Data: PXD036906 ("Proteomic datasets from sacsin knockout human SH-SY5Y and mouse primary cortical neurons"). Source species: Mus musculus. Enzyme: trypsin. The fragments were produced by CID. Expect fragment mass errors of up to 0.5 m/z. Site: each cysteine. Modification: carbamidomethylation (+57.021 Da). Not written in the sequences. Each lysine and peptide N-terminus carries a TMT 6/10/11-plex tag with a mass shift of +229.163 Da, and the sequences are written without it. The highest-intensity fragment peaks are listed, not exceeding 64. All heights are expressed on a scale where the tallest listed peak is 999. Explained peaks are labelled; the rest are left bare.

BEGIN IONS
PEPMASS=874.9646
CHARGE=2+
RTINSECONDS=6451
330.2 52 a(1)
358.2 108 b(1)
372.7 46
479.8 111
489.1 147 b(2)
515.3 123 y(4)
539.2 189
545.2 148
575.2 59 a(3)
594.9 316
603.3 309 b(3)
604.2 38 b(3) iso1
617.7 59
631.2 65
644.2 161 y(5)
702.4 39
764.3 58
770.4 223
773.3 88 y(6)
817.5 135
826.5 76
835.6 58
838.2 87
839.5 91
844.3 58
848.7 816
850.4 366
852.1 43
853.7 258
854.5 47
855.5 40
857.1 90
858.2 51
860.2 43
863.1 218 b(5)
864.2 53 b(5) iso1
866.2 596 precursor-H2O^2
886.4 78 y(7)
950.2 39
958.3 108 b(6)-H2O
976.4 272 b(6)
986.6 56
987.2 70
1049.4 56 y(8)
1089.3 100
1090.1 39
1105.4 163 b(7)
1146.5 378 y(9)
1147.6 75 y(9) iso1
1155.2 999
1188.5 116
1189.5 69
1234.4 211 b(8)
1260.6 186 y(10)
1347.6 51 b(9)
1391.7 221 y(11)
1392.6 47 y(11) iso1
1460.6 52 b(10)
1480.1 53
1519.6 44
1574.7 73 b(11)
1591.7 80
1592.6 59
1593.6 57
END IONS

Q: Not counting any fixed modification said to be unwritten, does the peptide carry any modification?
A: No, there is none to report.

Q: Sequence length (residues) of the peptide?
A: 12 residues in total.

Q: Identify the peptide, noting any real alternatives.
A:
1. QMNPYIEEILNR - 0.99